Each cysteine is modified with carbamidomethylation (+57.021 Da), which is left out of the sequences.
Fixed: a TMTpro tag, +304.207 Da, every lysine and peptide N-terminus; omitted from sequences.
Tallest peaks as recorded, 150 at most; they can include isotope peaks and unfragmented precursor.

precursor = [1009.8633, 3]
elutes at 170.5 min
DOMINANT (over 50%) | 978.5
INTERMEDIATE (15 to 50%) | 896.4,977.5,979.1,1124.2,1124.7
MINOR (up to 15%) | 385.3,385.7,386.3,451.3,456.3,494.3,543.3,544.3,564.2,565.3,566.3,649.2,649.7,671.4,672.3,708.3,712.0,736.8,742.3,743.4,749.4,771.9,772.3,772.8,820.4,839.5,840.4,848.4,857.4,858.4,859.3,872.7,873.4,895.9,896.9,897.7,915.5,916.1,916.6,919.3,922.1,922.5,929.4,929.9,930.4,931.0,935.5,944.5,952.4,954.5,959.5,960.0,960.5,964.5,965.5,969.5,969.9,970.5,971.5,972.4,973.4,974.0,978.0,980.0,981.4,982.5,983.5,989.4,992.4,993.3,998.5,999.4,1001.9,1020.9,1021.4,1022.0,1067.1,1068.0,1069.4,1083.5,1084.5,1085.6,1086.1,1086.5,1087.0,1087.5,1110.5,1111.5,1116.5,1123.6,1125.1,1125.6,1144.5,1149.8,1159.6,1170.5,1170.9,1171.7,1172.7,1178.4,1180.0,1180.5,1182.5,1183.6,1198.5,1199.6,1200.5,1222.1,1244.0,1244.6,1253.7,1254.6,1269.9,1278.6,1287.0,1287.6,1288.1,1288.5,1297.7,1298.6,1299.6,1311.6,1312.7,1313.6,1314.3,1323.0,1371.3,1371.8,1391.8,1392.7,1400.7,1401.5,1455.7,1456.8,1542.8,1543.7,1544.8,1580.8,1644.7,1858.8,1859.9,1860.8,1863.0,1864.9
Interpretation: VAGTWYSLAM(+15.99)AASDISLLDAQSAPLR
Match probability: 0.90
PTMs: oxidation on M10
Formula: C128[13C]7H216N32[15N]2O42S
Calculated monoisotopic mass: 3026.5708 Da
Bond coverage: 13 of 25
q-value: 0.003
From protein: Beta-lactoglobulin (LGB, P02754)
Measured neutral mass: 3026.568 Da
Assigned peaks: 857.4 is y(8), 385.3 is y(3), 1086.5 is b(18)++, 1313.6 is b(23)-H2O++ or b(23)-NH3++, 1287.0 is b(22)++, 456.3 is y(4), 970.5 is y(9), 858.4 is y(8) isotope, 982.5 is b(6), 671.4 is y(6), 543.3 is y(5), 742.3 is y(7), 971.5 is y(9) isotope, 983.5 is b(6) isotope, 1182.5 is b(8), 1083.5 is y(10), 1253.7 is b(9), 1542.8 is b(12), 1400.7 is b(10), 672.3 is y(6) isotope, 1401.5 is b(10) isotope

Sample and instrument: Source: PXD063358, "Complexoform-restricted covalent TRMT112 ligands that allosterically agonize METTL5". In terms of species, the sample is from Homo sapiens. Sample details: strain: Ramos; material: cells; extract: streptavidin enrichment of probe-labelled proteins (protein-directed ABPP); method: TMT multiplex, MS3, Orbitrap; multiplexed conditions: DMSO or competitors FWG-1A, FWG-1B, FWG-2A, FWG-2B (50 µM, 3 h) followed by alkyne probes FWG-3A, FWG-3B, FWG-4A, FWG-4B (10 µM, 1 h); fraction: 10. For digestion, trypsin was used. Precursors were fragmented using CID. Fragment tolerance: 0.5 m/z.